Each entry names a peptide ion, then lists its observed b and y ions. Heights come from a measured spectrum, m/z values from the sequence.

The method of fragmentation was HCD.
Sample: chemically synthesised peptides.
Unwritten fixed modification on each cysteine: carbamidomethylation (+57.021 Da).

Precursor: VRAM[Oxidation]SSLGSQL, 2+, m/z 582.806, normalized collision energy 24
1033.510 <30.0%> [b10]
909.435 <5.0%> [y9]
905.451 <77.0%> [b9]
818.419 <67.0%> [b8]
761.397 <100.0%> [b7]
691.362 <4.0%> [y7]
648.313 <28.0%> [b6]
604.330 <4.0%> [y6]
561.281 <14.0%> [b5]
517.258 <63.0%> [b10++]
474.249 <18.0%> [b4]
453.229 <44.0%> [b9++]
409.713 <30.0%> [b8++]
404.214 <23.0%> [y4]
381.202 <6.0%> [b7++]
347.193 <17.0%> [y3]
327.214 <4.0%> [b3]
324.660 <4.0%> [b6++]
260.160 <53.0%> [y2]
256.177 <12.0%> [b2]
132.102 <33.0%> [y1]

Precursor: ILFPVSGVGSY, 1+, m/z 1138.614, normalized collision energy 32
912.446 <23.0%> [y9]
813.487 <4.0%> [b8]
765.378 <82.0%> [y8]
714.419 <9.0%> [b7]
668.325 <4.0%> [y7]
657.397 <4.0%> [b6]
570.365 <7.0%> [b5]
569.257 <37.0%> [y6]
482.225 <10.0%> [y5]
471.297 <21.0%> [b4]
425.203 <12.0%> [y4]
374.244 <29.0%> [b3]
326.135 <33.0%> [y3]
269.113 <17.0%> [y2]
227.175 <100.0%> [b2]
182.081 <25.0%> [y1]

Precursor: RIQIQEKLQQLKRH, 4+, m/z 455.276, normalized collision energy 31
922.558 <3.2%> [y7]
809.474 <6.5%> [y6]
768.436 <9.7%> [b6]
710.923 <6.5%> [y11++]
681.415 <9.7%> [y5]
654.381 <19.4%> [y10++]
639.394 <12.9%> [b5]
590.352 <54.8%> [y9++]
569.341 <6.5%> [b9++]
555.009 <6.5%> [b13+++]
553.357 <9.7%> [y4]
525.830 <25.8%> [y8++]
511.335 <41.9%> [b4]
505.311 <6.5%> [b8++]
461.783 <25.8%> [y7++]
440.273 <22.6%> [y3]
405.241 <3.2%> [y6++]
398.251 <100.0%> [b3]
350.889 <3.2%> [y8+++]
312.178 <9.7%> [y2]
277.182 <3.2%> [y4++]
270.192 <22.6%> [b2]
199.629 <9.7%> [b3++]
156.077 <58.1%> [y1]

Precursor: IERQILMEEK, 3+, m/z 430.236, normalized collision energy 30
884.502 <2.0%> [b7]
753.462 <14.0%> [b6]
649.323 <44.0%> [y5]
640.378 <80.0%> [b5]
588.308 <100.0%> [y9++]
536.238 <89.0%> [y4]
527.294 <68.0%> [b4]
523.787 <27.0%> [y8++]
405.198 <18.0%> [y3]
399.235 <16.0%> [b3]
325.165 <2.0%> [y5++]
320.692 <5.0%> [b5++]
276.155 <48.0%> [y2]
268.623 <1.0%> [y4++]
264.150 <16.0%> [b4++]
243.134 <6.0%> [b2]
147.113 <28.0%> [y1]

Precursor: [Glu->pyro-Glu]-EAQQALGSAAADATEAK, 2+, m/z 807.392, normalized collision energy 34
1175.590 <12.0%> [y13]
1104.553 <29.0%> [y12]
991.469 <62.0%> [y11]
934.448 <14.0%> [y10]
847.416 <15.0%> [y9]
776.378 <18.0%> [y8]
705.341 <13.0%> [y7]
680.336 <5.0%> [b7]
634.304 <14.0%> [y6]
623.315 <9.0%> [b6]
519.277 <22.0%> [y5]
510.231 <100.0%> [b5]
448.240 <14.0%> [y4]
439.194 <94.0%> [b4]
424.211 <3.0%> [y9++]
347.193 <6.0%> [y3]
311.135 <66.0%> [b3]
218.150 <11.0%> [y2]
183.076 <6.0%> [b2]
147.113 <10.0%> [y1]